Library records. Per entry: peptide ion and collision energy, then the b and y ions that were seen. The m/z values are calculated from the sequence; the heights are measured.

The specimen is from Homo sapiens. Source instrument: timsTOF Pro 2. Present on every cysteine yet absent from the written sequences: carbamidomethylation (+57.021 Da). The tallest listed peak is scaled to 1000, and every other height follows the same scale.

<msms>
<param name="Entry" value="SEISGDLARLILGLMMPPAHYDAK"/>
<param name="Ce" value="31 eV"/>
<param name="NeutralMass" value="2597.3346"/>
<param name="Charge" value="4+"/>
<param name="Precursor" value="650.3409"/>
<productMz>217.082 330.166 449.725 465.238 496.240 515.245 521.780 637.307 663.375 665.818 704.336 719.917 722.360 773.368 801.389 898.442 1029.482 1042.553 1091.579 1135.095 1155.637 1160.523 1325.742 1438.826</productMz>
<relInt>774 620 873 782 613 747 747 838 613 1000 605 190 648 916 690 697 303 479 507 514 317 380 268 423</relInt>
<ann>"b2+" "b3+" "y8++" "b9++" "y4+" "y9++" "b10++" "y11++" "b13++" "y12++" "y6+" "b14++" "y13++" "b8+" "y7+" "y8+" "y9+" "b10+" "y20++" "y21++" "b11+" "y10+" "b13+" "b14+"</ann>
</msms>

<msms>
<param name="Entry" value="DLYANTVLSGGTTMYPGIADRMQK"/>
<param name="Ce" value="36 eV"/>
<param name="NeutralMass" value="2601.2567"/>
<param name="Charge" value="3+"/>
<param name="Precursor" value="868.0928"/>
<productMz>229.118 275.171 374.692 392.182 406.212 463.219 508.271 562.313 577.262 589.803 655.323 677.340 678.309 705.847 748.377 756.371 777.378 784.882 813.392 856.908 861.461 890.462 913.450 918.483 962.985 977.494 1013.508 1015.535 1034.515 1070.530 1091.537 1099.033 1106.048 1178.599 1187.580 1192.584 1293.632 1309.639 1568.756 1625.777</productMz>
<relInt>169 75 120 521 67 320 238 84 109 121 77 44 521 54 218 120 185 126 760 863 64 214 1000 65 541 122 555 180 56 599 24 88 755 89 391 59 44 64 112 43</relInt>
<ann>"b2+" "y2+" "y6++" "b3+" "y3+" "b4+" "y9++" "y4+" "b5+" "y10++" "y11++" "y5+" "b6+" "y12++" "y6+" "y13++" "b7+" "y14++" "y15++" "y16++" "y7+" "b8+" "y17++" "y8+" "y18++" "b9+" "y19++" "y9+" "b10+" "y20++" "b11+" "b21++" "y21++" "y10+" "y22++" "b12+" "b13+" "y11+" "y14+" "y15+"</ann>
</msms>

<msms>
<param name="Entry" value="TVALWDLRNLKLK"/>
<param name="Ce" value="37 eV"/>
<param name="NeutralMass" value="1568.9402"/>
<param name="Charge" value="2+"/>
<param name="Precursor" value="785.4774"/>
<productMz>260.197 272.160 385.245 388.292 615.419 686.351 771.520 884.604 955.536 999.631 1182.663 1185.710 1298.794 1310.758 1423.842</productMz>
<relInt>1000 732 582 494 820 634 448 471 459 116 419 76 169 297 302</relInt>
<ann>"y2+" "b3+" "b4+" "y3+" "y5+" "b6+" "y6+" "y7+" "b8+" "y8+" "b10+" "y9+" "y10+" "b11+" "b12+"</ann>
</msms>

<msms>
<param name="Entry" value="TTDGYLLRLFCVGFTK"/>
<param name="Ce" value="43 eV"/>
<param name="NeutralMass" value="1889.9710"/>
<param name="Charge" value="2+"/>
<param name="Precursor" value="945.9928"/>
<productMz>248.160 395.229 452.250 538.214 551.319 651.298 711.349 764.383 858.418 920.484 971.502 1033.568 1127.603 1180.636 1240.687 1340.667 1353.771 1439.735 1496.757 1573.856 1643.825</productMz>
<relInt>1000 971 797 515 812 478 587 370 551 558 732 210 812 290 406 377 710 449 225 312 507</relInt>
<ann>"y2+" "y3+" "y4+" "b5+" "y5+" "b6+" "y6+" "b7+" "y7+" "b8+" "y8+" "b9+" "y9+" "b10+" "y10+" "b11+" "y11+" "b12+" "b13+" "y13+" "b14+"</ann>
</msms>

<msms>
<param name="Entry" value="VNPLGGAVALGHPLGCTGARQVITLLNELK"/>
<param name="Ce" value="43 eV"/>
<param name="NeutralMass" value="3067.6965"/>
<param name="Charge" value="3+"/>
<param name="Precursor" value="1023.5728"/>
<productMz>311.171 424.255 609.336 708.404 779.441 858.477 992.056 1014.034 1060.586 1089.097 1181.157 1227.176 1230.691 1266.210 1294.721 1323.231 1340.739 1428.300 1485.321</productMz>
<relInt>1000 610 273 201 414 450 261 289 414 333 301 333 217 337 341 329 161 261 36</relInt>
<ann>"b3+" "b4+" "b7+" "b8+" "b9+" "y15++" "y18++" "b21++" "y19++" "y20++" "y22++" "b25++" "y23++" "y24++" "y25++" "y26++" "b27++" "y28++" "y29++"</ann>
</msms>

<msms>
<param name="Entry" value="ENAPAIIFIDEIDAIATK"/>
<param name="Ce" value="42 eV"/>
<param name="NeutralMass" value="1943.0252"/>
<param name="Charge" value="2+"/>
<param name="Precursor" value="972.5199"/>
<productMz>244.093 315.130 319.198 412.183 432.282 483.220 503.319 596.304 618.346 709.388 731.430 856.456 860.472 969.540 975.499 1088.583 1213.610 1235.652 1326.694 1348.736 1441.721 1512.758 1532.857 1629.910 1696.879</productMz>
<relInt>251 513 214 380 720 295 690 967 199 1000 302 458 255 92 369 373 255 938 229 502 299 181 369 129 387</relInt>
<ann>"b2+" "b3+" "y3+" "b4+" "y4+" "b5+" "y5+" "b6+" "y6+" "b7+" "y7+" "b8+" "y8+" "b9+" "y9+" "y10+" "b11+" "y11+" "b12+" "y12+" "b13+" "b14+" "y14+" "y15+" "b16+"</ann>
</msms>

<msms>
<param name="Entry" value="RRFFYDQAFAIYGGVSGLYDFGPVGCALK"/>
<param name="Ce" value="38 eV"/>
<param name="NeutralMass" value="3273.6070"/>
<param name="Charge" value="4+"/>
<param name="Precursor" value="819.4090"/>
<productMz>331.234 372.707 443.222 491.265 507.251 548.286 647.354 651.823 708.365 744.407 789.896 801.429 818.407 820.411 846.918 848.922 885.437 896.452 939.968 948.497 968.479 1025.021 1063.524 1084.532 1096.048 1106.552 1164.066 1195.596 1226.587 1237.600 1253.110 1266.111 1483.725</productMz>
<relInt>472 410 306 159 288 616 251 402 535 941 358 594 539 343 627 251 273 458 281 269 1000 325 395 37 306 262 583 81 384 292 340 321 199</relInt>
<ann>"y3+" "y7++" "b6++" "y4+" "b7++" "y5+" "y6+" "b10++" "b11++" "y7+" "b12++" "y8+" "b13++" "y16++" "b14++" "y17++" "b6+" "b15++" "b16++" "y9+" "b17++" "b18++" "y10+" "b8+" "y21++" "b19++" "b20++" "y23++" "y11+" "b21++" "y24++" "b22++" "y14+"</ann>
</msms>

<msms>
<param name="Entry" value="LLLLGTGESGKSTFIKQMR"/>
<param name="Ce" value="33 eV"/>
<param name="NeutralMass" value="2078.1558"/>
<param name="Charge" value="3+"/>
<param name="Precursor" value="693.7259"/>
<productMz>227.175 340.259 453.344 813.917 870.459 927.001 983.543</productMz>
<relInt>635 1000 390 930 332 344 315</relInt>
<ann>"b2+" "b3+" "b4+" "y15++" "y16++" "y17++" "y18++"</ann>
</msms>